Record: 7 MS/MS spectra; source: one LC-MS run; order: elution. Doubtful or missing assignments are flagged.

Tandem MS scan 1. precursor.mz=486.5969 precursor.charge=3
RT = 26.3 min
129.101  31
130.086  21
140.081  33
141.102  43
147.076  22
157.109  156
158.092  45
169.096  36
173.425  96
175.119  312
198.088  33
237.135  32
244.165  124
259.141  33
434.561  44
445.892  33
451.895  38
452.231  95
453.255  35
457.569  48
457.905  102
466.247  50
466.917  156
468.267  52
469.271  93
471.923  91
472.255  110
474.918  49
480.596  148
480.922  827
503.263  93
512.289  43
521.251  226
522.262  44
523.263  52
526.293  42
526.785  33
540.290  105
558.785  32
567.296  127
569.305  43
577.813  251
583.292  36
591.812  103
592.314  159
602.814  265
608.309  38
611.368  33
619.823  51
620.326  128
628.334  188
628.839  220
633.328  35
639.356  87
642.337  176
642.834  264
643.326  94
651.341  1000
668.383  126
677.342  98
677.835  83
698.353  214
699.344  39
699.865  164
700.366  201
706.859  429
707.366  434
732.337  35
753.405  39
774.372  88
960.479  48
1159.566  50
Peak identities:
175.12: y1
521.25: y5
503.26: y9^2
567.30: y10^2
602.81: y11^2
651.34: y12^2
434.56: y12^3
453.26: b4
540.29: b5
639.36: b6
753.41: b7
469.27: b8^2
526.29: b10^2
591.81: b11^2
642.34: b12^2
157.11: y1-H2O
158.09: y1-NH3
259.14: y2-NH3
558.79: y10-NH3^2
642.83: y12-NH3^2
237.14: b2-NH3
523.26: b5-NH3
583.29: b11-NH3^2
633.33: b12-H2O^2
480.60: parent-H2O^3
480.92: parent-NH3^3
141.10: int. PA-CO
169.10: int. PA
Proposed sequence: RPAQSVNR[+28.0313]GGMTR
Confidence in the match: highly likely, 90%

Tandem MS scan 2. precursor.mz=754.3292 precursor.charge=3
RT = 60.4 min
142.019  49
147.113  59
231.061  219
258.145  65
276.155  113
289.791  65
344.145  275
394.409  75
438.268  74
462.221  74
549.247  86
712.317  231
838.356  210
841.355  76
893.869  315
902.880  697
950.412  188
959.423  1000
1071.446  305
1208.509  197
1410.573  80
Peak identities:
147.11: y1
276.16: y2
462.22: y4
549.25: y5
712.32: y6
841.36: y7
1071.45: y9
1208.51: y10
838.36: y15^2
902.88: y16^2
959.42: y17^2
231.06: b2
344.15: b3
258.15: y2-H2O
893.87: y16-H2O^2
950.41: y17-H2O^2
Proposed sequence: DDIIEN[-17.0265]APTTHTEEYSGEEK
Confidence in the match: more likely than not, 70%
Competing matches: other [less likely, 30%]

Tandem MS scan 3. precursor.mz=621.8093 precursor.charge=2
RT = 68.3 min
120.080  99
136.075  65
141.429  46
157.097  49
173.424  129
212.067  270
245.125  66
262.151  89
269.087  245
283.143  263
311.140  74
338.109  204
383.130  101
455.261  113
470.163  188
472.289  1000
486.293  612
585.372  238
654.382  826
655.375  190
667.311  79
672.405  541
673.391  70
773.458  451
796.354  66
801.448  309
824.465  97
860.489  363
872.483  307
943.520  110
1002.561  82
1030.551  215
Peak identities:
262.15: y2
472.29: y4
585.37: y5
672.41: y6
773.46: y7
860.49: y8
212.07: b2
269.09: b3
383.13: b4
470.16: b5
245.13: y2-NH3
455.26: y4-NH3
655.38: y6-NH3
Proposed sequence: N[-17.0265]NGNSTSLPLSR
Confidence in the match: less likely, 30%
Competing matches: NN[-17.0265]GNSTSLPLSR [less likely, 30%]; NNGN[-17.0265]STSLPLSR [less likely, 10%]; other [less likely, 30%]
Positional isomers that this scan does not fully resolve.

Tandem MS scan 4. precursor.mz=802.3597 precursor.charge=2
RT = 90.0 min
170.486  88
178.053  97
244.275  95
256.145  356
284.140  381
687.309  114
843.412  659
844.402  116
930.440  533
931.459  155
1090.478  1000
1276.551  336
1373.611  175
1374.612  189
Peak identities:
843.41: y6
930.44: y7
1090.48: y8
1276.55: y9
1373.61: y10
687.31: y10^2
256.15: int. PW-CO
284.14: int. PW
1374.61: y10 iso1
Proposed sequence: VMPWC[+57.0215]SPQEWQR
Confidence in the match: highly likely, 90%

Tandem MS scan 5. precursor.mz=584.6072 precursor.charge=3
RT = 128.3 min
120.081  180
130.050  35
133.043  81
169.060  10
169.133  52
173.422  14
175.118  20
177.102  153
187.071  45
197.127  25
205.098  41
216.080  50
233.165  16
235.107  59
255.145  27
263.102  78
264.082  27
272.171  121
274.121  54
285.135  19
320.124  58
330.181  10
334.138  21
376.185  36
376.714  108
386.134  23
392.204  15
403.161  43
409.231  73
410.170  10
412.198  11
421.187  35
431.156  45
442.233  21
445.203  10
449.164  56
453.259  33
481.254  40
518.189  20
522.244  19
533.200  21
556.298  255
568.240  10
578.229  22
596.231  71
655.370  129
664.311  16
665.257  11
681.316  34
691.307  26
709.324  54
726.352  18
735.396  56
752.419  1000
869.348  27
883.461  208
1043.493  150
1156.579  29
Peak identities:
175.12: y1
272.17: y2
409.23: y3
556.30: y4
655.37: y5
752.42: y6
376.71: y6^2
883.46: y7
442.23: y7^2
1043.49: y8
522.24: y8^2
1156.58: y9
187.07: b2
334.14: b3
449.16: b4
596.23: b5
709.32: b6
869.35: b7
255.15: y2-NH3
392.20: y3-NH3
735.40: y6-NH3
169.06: b2-H2O
431.16: b4-H2O
578.23: b5-H2O
691.31: b6-H2O
568.24: a5
169.13: int. PV-CO
177.10: int. GF-CO
197.13: int. PV
205.10: int. GF
235.11: int. FD-CO
263.10: int. FD
274.12: int. LC[+57.0215]
285.14: int. FH
320.12: int. GFD
376.19: int. DFL
410.17: int. FDF
421.19: int. FLC[+57.0215]
481.25: int. PVFH
120.08: imm. F
133.04: imm. C(cam)
Proposed sequence: Q[+0.9840]GFDFLC[+57.0215]MPVFHPR
Confidence in the match: almost certain, 99%

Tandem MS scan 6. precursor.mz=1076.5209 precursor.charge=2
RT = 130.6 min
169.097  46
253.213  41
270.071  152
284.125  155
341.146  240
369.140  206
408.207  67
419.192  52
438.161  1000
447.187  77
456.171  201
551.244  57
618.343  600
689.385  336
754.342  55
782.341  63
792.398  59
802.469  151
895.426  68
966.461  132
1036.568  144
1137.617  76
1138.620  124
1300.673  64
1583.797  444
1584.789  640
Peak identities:
408.21: y4
618.34: y6
689.39: y7
802.47: y8
1036.57: y10
1137.62: y11
1300.67: y12
1583.80: y15
792.40: y15^2
270.07: b3
369.14: b4
456.17: b5
438.16: b5-H2O
551.24: b6-H2O
341.15: a4
169.10: int. AP
284.13: int. PGE
447.19: int. PGEY
1584.79: y15 iso1
Proposed sequence: D[-18.0106]DGVSIPGEYTSFLAPISSSK
Confidence in the match: about even, 45%
Competing matches: DD[-18.0106]GVSIPGEYTSFLAPISSSK [about even, 45%]
Positional isomers that this scan does not fully resolve.

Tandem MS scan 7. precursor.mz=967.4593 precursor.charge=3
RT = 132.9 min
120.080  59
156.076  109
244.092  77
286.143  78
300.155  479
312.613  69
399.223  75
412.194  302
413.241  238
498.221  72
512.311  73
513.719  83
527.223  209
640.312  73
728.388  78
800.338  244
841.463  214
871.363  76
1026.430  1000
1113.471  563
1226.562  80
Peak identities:
156.08: y1
412.19: y4
527.22: y5
640.31: y6
800.34: y7
1026.43: y9
513.72: y9^2
1113.47: y10
1226.56: y11
300.16: b3
413.24: b4
512.31: b5
728.39: b7
841.46: b8
244.09: int. NE
286.14: int. LDG
120.08: imm. F
Proposed sequence: ADIIVSELLGSFADNELSPEC[+57.0215]LDGAQH
Confidence in the match: almost certain, 99%

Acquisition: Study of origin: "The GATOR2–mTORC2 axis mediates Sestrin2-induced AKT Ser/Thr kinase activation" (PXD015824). This sample is of Homo sapiens origin. Conditions of this sample: strain: HepG2; material: cell lysate; extract: anti-Flag pull-down; time: 24 h after adenovirus. Digestion was done with trypsin. MS instrument: Orbitrap Fusion | fragmentation: HCD.